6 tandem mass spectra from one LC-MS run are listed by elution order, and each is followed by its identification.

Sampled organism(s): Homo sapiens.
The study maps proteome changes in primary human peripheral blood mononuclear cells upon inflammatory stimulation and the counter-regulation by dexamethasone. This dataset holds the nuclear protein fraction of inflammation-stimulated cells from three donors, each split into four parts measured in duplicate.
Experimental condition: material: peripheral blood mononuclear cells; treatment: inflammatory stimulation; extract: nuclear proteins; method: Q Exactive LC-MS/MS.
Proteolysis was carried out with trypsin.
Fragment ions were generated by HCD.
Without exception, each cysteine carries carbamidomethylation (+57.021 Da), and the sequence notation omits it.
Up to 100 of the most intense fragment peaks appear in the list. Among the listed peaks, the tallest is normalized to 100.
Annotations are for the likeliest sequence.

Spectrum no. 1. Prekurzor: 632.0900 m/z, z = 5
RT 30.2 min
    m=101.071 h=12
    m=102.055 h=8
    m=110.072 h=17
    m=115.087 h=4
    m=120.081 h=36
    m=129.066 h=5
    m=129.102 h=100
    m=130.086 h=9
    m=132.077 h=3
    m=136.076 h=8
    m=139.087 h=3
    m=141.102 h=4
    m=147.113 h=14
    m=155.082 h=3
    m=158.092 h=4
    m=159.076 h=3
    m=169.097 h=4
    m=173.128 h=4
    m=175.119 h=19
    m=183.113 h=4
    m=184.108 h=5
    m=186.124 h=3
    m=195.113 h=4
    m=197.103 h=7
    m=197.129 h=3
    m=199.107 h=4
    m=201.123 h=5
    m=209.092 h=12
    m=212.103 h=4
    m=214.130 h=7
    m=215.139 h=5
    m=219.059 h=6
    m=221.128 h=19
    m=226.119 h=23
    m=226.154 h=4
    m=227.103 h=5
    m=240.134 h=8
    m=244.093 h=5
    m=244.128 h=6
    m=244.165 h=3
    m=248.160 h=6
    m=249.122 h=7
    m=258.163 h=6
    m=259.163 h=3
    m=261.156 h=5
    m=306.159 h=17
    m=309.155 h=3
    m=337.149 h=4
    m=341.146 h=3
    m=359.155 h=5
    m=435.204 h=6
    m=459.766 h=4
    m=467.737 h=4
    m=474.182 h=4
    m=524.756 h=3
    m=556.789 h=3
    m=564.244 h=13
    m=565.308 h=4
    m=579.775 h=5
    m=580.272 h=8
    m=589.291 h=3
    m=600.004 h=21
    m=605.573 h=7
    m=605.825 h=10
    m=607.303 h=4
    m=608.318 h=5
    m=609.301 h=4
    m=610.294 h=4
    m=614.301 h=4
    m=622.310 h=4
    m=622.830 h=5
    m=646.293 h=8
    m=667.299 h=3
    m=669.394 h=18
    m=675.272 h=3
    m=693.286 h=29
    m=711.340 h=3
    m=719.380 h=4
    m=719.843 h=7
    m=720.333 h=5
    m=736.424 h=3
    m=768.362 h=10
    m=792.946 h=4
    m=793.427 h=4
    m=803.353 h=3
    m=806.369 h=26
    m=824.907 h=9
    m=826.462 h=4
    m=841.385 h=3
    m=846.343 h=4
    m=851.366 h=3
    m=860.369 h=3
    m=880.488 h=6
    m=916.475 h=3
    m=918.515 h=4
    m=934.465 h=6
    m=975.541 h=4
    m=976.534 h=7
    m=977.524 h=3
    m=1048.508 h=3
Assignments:
y1 175.119
y2 306.159
y3 435.204
y4 564.244
y5 693.286
y6 806.369
y7 934.465
y7^2+ 467.737
y8 1048.508
y8^2+ 524.756
y10^2+ 646.293
b2 244.128
b3 359.155
b4 474.182
b7 846.343
y1-17 158.092
y5-18 675.272
y9-18^2+ 579.775
y9-17^2+ 580.272
b2-18 226.119
b2-17 227.103
b3-18 341.146
int. DAG 244.093
immonium Q 101.071
immonium E 102.055
immonium F 120.081
Interpretation: DKDDKEDEKEKDAGNFDQNKLEEEMR via the M+1 peak (0.85)
Protein match: Probable ATP-dependent RNA helicase DDX46 (DDX46, Q7L014)

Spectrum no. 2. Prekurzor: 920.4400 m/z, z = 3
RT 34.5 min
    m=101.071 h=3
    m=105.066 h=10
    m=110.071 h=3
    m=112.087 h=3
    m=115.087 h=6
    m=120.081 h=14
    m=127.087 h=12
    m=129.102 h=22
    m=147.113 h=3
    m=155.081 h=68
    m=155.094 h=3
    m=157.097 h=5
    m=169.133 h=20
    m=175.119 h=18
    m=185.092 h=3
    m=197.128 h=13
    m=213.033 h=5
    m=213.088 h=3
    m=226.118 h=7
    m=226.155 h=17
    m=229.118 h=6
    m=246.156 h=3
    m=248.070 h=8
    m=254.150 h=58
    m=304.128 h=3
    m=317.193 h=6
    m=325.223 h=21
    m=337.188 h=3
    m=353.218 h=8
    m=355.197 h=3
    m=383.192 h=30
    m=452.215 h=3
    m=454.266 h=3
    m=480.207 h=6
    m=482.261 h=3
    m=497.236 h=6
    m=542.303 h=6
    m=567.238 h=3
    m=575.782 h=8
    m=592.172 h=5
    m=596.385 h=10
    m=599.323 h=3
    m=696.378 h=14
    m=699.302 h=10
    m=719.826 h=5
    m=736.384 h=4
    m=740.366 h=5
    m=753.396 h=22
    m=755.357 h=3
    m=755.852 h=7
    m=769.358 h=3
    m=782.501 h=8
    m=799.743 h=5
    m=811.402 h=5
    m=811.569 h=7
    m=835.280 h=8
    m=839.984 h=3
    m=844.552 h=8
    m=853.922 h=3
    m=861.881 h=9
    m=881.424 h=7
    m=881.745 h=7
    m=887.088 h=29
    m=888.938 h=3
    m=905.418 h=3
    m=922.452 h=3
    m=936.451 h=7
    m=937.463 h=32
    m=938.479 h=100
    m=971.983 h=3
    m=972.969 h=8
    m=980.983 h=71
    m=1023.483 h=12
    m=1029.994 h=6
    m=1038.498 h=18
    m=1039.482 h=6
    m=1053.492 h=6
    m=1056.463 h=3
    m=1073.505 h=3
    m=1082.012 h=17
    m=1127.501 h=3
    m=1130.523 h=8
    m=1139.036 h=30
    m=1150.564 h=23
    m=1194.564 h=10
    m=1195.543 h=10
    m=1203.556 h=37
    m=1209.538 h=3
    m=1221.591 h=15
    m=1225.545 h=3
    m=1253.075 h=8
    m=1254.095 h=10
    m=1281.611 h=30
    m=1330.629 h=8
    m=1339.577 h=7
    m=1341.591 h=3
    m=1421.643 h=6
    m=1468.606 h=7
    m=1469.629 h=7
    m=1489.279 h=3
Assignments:
y1 175.119
y2 246.156
y3 317.193
y5 542.303
y6 599.323
y7 696.378
y8 753.396
y10 938.479
y12 1150.564
y12^2+ 575.782
y13 1221.591
y18^2+ 888.938
y19^2+ 937.463
y20^2+ 980.983
y21^2+ 1038.498
y22^2+ 1082.012
y23^2+ 1139.036
y24^2+ 1203.556
y25^2+ 1253.075
y26^2+ 1281.611
y27^3+ 887.088
b2 197.128
b3 254.150
b4 353.218
b5 482.261
b11 1053.492
b15^2+ 769.358
y20-18^2+ 971.983
y21-17^2+ 1029.994
y22-17^2+ 1073.505
y23-17^2+ 1130.523
a2 169.133
a3 226.155
a4 325.223
a5 454.266
int. PG-28 127.087
int. GV-28 129.102
int. PG 155.081
int. GV 157.097
int. SP 185.092
int. PD 213.088
int. PQ 226.118
int. VE 229.118
int. PGVE 383.192
int. PGVEN 497.236
immonium Q 101.071
immonium R-17 112.087
Interpretation: VPGVENSDSPAQRAEAPDGQGPGPQAAR via the M+1 peak (0.90)
Protein match: Protein phosphatase 1 regulatory subunit 12C (PPP1R12C, Q9BZL4)

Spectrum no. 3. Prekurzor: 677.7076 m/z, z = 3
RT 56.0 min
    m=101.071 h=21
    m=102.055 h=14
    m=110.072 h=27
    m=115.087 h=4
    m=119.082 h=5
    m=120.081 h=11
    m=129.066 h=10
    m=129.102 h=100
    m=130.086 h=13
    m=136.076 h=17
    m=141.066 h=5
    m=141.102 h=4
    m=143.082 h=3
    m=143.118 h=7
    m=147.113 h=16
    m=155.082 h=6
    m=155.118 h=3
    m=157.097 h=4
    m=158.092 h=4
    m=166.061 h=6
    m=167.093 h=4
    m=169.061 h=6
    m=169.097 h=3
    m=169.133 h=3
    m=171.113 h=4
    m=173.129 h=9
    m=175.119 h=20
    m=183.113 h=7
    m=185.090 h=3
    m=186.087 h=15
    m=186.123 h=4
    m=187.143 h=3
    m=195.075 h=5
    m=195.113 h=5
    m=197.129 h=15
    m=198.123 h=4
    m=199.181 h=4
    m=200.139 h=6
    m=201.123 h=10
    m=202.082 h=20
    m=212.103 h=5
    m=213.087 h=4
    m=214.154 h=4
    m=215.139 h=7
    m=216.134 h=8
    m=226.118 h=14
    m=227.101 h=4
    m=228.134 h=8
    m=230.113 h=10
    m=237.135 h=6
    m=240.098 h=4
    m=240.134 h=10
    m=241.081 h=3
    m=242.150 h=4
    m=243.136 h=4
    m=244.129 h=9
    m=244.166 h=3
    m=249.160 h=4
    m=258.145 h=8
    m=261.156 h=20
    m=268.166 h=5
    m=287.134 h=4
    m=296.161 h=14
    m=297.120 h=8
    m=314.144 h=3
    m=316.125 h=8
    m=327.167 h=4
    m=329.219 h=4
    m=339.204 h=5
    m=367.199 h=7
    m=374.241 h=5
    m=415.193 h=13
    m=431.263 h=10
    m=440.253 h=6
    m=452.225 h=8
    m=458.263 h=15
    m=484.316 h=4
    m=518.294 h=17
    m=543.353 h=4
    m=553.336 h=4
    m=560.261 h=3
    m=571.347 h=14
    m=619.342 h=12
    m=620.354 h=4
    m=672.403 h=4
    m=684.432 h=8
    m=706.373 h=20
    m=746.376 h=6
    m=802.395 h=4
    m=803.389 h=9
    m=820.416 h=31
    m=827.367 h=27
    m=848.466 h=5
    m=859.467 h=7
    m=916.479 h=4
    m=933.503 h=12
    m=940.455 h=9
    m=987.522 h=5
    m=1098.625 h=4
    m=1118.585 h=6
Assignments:
y1 147.113
y2 261.156
y3 374.241
y4 431.263
y4^2+ 216.134
y5 518.294
y6 619.342
y7 706.373
y8 820.416
y9 933.503
y11 1118.585
b2 201.123
b3 329.219
b4 458.263
b5 571.347
b6 684.432
b10 1098.625
y1-18 129.102
y1-17 130.086
y2-17 244.129
y8-17 803.389
y9-17 916.479
b2-18 183.113
b4-18 440.253
b5-18 553.336
a2 173.129
a5 543.353
int. SGL-18 240.134
int. SGL 258.145
int. TQG 287.134
int. QGQ 314.144
int. TQGQ 415.193
int. KEIL 484.316
immonium Q 101.071
immonium E 102.055
Interpretation: ISKEILTQGQINSTSGLNK (0.99)
Protein match: Lysine-specific demethylase 9 (RSBN1, Q5VWQ0)

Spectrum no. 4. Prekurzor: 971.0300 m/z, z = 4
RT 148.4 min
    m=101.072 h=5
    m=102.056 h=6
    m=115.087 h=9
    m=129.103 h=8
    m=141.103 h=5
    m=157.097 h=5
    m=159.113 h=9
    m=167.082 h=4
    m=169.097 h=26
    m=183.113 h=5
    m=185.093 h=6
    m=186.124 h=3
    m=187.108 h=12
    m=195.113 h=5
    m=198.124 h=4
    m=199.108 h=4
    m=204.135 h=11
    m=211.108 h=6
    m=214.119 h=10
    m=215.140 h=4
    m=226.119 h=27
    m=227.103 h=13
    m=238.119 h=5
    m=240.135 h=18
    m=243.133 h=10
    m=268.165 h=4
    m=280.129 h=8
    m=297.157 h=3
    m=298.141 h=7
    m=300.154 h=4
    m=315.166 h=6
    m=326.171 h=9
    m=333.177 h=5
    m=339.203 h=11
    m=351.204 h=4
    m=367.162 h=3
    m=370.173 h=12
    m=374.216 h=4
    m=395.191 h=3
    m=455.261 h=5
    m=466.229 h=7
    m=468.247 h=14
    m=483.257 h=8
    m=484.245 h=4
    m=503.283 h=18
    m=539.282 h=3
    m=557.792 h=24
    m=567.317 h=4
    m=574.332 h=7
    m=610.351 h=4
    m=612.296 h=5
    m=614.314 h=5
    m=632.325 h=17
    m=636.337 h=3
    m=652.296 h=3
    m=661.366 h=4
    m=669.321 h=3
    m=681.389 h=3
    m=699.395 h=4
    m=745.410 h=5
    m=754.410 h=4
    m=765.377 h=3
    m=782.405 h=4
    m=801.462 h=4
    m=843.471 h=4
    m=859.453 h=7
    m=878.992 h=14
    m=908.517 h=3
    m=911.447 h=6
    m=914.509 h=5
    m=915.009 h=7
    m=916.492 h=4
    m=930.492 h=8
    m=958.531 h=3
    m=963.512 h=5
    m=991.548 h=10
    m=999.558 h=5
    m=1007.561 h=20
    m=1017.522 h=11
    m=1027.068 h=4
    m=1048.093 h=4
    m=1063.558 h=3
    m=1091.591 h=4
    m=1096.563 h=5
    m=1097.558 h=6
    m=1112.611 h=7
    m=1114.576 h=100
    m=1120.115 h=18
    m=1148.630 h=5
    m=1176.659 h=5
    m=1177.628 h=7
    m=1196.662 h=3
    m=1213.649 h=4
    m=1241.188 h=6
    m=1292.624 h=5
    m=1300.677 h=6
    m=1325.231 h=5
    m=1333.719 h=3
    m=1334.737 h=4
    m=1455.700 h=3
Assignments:
y2 204.135
y3 333.177
y5 503.283
y6 632.325
y7 745.410
y8 859.453
y9 930.492
y10 1017.522
y11 1114.576
y11^2+ 557.792
y12 1213.649
y13 1300.677
b2 187.108
b5 484.245
b11 1091.591
b14 1333.719
b21^2+ 1007.561
b23^2+ 1120.115
b24^2+ 1176.659
b25^2+ 1241.188
y1-18 129.103
y2-18 186.124
y3-18 315.166
y6-18 614.314
y11-18 1096.563
y11-17 1097.558
b2-18 169.097
b3-18 240.135
b5-18 466.229
b27-18^2+ 1325.231
a2 159.113
int. VG 157.097
int. PS-18 167.082
int. PS 185.093
int. PQ-28 198.124
int. PE-28 199.108
int. LT 215.140
int. PQ 226.119
int. PE 227.103
int. LE 243.133
int. PGL 268.165
int. APE-18 280.129
int. QAP 297.157
int. APE 298.141
int. IEG 300.154
int. PEV 326.171
int. PQL 339.203
int. PSAN 370.173
int. PQLE 468.247
int. PSANI 483.257
int. PQLEV 567.317
int. PSANIE 612.296
immonium Q 101.072
immonium E 102.056
Interpretation: VSAPEVSVGHKGGKPGLTIQAPQLEVSVPSANIEGLEGK via the M+1 peak (0.90)
Protein match: Neuroblast differentiation-associated protein AHNAK (AHNAK, Q09666)

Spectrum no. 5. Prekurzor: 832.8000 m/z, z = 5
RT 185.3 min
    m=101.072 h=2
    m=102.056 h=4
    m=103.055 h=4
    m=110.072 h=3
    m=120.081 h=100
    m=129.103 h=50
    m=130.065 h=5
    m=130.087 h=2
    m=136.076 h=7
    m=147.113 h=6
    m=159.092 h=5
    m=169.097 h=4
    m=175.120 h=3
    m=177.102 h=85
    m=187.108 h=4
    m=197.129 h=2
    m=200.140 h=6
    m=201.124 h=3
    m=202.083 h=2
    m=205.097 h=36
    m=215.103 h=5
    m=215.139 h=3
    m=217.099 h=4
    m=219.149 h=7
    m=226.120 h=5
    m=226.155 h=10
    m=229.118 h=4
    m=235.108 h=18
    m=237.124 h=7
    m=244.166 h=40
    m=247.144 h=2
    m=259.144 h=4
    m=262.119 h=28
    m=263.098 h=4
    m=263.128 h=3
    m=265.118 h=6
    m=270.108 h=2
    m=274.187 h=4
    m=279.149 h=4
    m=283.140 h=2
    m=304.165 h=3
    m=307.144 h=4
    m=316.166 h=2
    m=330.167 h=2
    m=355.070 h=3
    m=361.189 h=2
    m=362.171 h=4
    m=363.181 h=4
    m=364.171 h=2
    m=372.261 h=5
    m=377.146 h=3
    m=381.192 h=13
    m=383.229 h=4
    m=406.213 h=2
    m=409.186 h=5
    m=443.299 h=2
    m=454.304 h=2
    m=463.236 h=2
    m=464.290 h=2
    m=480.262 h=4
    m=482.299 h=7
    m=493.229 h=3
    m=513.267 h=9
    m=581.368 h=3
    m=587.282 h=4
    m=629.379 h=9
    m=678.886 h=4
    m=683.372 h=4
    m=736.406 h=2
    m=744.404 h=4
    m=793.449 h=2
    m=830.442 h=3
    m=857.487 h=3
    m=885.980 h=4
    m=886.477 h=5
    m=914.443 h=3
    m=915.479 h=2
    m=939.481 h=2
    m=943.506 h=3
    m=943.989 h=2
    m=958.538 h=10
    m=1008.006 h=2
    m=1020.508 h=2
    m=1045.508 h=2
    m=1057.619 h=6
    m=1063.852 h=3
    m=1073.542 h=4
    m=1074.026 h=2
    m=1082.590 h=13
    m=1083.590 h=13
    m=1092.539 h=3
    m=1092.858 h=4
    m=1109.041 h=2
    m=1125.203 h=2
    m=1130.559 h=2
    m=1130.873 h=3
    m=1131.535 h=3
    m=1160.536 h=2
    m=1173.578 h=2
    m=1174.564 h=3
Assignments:
y1 147.113
y2 244.166
y3 372.261
y4 443.299
y5 629.379
y6 744.404
y7 857.487
y8 958.538
y9 1057.619
y12^2+ 678.886
y13^2+ 736.406
y16^2+ 885.980
y18^2+ 1008.006
y19^2+ 1073.542
y20^2+ 1109.041
y21^2+ 1173.578
y25^3+ 915.479
y28^3+ 1020.508
y30^3+ 1092.539
y31^3+ 1130.559
b2 205.097
b3 262.119
b4 409.186
y1-18 129.103
y1-17 130.087
y2-18 226.155
a2 177.102
a4 381.192
int. VD-28 187.108
int. TL-18 197.129
int. AK 200.140
int. VT 201.124
int. NS 202.083
int. VD 215.103
int. TL 215.139
int. FV-28 219.149
int. ID 229.118
int. FV 247.144
int. GFV 304.165
int. TLD 330.167
int. FVD 362.171
int. DFN 377.146
immonium E 102.056
immonium F 120.081
immonium W 159.092
y16^2+ isotope 886.477
Interpretation: GFGFVDFNSEEDAKAAKEAMEDGEIDGNKVTLDWAKPK via the M+1 peak (0.90)
Protein match: Nucleolin (NCL, P19338)

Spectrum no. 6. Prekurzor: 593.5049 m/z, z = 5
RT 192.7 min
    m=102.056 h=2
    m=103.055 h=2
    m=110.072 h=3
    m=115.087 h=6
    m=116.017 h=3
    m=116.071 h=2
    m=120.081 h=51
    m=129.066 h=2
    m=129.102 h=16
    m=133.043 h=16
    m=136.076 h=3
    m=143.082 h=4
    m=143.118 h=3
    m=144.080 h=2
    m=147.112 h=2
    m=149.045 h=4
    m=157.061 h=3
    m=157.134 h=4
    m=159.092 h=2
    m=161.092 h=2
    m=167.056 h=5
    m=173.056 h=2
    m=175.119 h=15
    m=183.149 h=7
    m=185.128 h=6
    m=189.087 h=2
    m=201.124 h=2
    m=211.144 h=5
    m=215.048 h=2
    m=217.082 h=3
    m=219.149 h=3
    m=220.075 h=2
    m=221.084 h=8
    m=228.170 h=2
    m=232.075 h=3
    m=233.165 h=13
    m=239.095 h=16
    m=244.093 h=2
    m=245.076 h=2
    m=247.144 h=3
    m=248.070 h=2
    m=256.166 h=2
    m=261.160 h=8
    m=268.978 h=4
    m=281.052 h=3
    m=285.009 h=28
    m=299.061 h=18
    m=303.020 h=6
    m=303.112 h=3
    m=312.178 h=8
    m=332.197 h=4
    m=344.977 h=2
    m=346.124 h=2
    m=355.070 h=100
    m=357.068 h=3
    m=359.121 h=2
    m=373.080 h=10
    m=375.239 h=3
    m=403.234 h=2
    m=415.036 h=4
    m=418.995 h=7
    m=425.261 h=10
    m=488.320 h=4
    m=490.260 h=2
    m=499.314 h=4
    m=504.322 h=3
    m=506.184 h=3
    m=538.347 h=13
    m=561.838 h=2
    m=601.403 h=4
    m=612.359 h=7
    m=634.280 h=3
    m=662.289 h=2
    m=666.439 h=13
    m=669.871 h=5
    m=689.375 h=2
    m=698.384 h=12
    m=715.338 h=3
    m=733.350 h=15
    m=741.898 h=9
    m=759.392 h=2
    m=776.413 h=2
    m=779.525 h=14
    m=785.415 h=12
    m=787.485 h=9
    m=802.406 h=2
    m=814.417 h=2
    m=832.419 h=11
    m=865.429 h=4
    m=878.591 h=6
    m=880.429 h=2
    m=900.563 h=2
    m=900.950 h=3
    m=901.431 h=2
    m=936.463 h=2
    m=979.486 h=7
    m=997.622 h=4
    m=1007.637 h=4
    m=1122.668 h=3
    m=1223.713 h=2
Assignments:
y1 175.119
y2 312.178
y3 425.261
y4 538.347
y5 666.439
y6 779.525
y7 878.591
y8 1007.637
y8^2+ 504.322
y9 1122.668
y9^2+ 561.838
y10 1223.713
y10^2+ 612.359
y11^2+ 669.871
y12^2+ 698.384
y13^2+ 741.898
y14^2+ 785.415
y15^2+ 865.429
y16^2+ 900.950
y17^2+ 936.463
b2 228.170
b3 375.239
b4 490.260
b7 733.350
b8 832.419
b9 979.486
y4-17^2+ 261.160
y12-18^2+ 689.375
y14-18^2+ 776.413
b2-17 211.144
b7-18 715.338
b8-18 814.417
int. DGA 244.093
int. LAA 256.166
int. AAC 303.112
int. FLA 332.197
int. TDE 346.124
int. DDGA 359.121
int. FLAA 403.234
immonium E 102.056
immonium H 110.072
immonium F 120.081
immonium C(cam) 133.043
Interpretation: VKFDDGAVFLAACSSGDTDEVLKLLHR (0.99)
Protein match: Protein phosphatase 1 regulatory subunit 12A (PPP1R12A, O14974)